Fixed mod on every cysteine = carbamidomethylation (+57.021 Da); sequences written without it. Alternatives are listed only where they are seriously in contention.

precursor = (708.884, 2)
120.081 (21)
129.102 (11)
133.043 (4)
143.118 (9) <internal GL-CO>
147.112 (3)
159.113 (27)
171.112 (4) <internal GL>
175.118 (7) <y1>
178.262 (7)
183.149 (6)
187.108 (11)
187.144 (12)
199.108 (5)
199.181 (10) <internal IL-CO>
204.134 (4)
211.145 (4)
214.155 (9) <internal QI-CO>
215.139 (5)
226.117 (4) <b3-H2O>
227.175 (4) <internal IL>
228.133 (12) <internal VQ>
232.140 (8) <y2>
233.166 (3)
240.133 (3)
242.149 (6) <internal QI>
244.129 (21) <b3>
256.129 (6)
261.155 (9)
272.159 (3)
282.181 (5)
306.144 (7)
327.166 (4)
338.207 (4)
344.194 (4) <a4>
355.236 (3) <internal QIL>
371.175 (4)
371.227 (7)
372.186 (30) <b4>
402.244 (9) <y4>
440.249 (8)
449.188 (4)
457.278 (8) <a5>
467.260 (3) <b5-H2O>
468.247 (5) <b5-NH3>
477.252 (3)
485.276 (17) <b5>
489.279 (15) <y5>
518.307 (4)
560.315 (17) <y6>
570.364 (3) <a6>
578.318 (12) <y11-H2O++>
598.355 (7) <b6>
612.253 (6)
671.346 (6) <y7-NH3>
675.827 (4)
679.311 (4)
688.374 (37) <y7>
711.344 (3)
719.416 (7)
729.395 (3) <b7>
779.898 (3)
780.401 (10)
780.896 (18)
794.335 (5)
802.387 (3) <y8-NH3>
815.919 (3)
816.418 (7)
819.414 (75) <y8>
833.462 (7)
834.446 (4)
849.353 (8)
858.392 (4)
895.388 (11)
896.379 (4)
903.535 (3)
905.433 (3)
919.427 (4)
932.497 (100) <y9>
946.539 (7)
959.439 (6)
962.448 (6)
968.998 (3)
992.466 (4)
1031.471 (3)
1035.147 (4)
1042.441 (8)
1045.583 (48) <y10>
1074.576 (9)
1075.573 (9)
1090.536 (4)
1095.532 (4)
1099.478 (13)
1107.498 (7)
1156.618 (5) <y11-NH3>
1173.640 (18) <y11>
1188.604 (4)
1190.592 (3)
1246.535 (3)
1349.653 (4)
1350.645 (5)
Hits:
  SGVQILMQASGLGR: confident
Modifications: none | Chemical formula: C59H105N19O19S | Monoisotopic mass: 1415.7555 Da | Backbone bonds with an ion: 10 of 13 | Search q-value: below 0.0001 | From protein: Solute carrier family 12 member 3 (Slc12a3, P59158) | Position in protein: 717-730

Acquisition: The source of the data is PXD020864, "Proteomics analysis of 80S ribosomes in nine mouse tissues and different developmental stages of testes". The sample is from Mus musculus. Experimental condition: material: kidney; time: adult; extract: 80S ribosome (monosome) proteins. Digest: trypsin. The mass spectrometer used was Orbitrap Fusion Lumos, with HCD as the fragmentation method.